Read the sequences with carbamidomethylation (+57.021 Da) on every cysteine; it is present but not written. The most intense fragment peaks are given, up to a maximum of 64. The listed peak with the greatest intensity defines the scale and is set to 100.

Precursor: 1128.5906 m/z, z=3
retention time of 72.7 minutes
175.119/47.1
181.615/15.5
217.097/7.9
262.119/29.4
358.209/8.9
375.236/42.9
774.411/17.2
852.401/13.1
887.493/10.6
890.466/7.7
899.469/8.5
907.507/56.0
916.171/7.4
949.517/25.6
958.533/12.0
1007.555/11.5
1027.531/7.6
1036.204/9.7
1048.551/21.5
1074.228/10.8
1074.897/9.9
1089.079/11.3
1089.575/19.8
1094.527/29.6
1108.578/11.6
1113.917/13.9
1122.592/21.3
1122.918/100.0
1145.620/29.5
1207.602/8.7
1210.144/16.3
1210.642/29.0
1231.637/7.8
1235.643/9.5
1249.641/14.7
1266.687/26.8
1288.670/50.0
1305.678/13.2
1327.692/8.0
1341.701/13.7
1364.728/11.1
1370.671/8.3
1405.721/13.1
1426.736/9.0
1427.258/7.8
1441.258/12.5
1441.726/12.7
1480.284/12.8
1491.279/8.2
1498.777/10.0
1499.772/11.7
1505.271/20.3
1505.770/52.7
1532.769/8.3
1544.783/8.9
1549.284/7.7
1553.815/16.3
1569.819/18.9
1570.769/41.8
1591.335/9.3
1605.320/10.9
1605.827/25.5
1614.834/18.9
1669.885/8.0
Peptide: FNFETGRIELYAEKVAARGLCAIAQAESLR
Match probability: 99%
Monoisotopic mass: 3382.7456 Da
Mass error: +1.3 ppm
Matched intensity: 74%
Bonds covered: 16 of 29
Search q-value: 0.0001
Measured neutral mass: 3382.750 Da
Order taken from the database: F1-N2, F3-R7, K14-V15, A16-R18, L20-C21, A24-E27, S28-L29
Assignments:
175.119 → y1
375.236 → y3
774.411 → y7
887.493 → y8
958.533 → y9
1231.637 → y11
1288.670 → y12
907.507 → y17++
1007.555 → y19++
1089.079 → y20++
1145.620 → y21++
1210.144 → y22++
1266.687 → y23++
262.119 → b2
852.401 → b7
1094.527 → b9
1207.602 → b10
1370.671 → b11
1441.726 → b12
1570.769 → b13
899.469 → b15++
1048.551 → b18++
1305.678 → b23++
1505.271 → b27++
1605.320 → b29++
358.209 → y3-NH3
1498.777 → y14-NH3
1569.819 → y15-NH3
1364.728 → y25-NH3++
890.466 → b15-H2O++
1122.592 → p-H2O+++
1122.918 → p-NH3+++
1089.575 → y20++ M+1
1210.642 → y22++ M+1
1499.772 → y14-NH3 M+1
1505.770 → b27++ M+1
1605.827 → b29++ M+1

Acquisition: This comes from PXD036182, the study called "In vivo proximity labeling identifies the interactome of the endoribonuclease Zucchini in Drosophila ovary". Source organism: Drosophila melanogaster. Recorded for this sample: material: ovary; genotype: transgenic Zucchini-TurboID; treatment: bait: Zucchini-TurboID; extract: streptavidin-enriched biotinylated peptides. Protease: trypsin. Precursors were fragmented using HCD; instrument: Orbitrap Eclipse.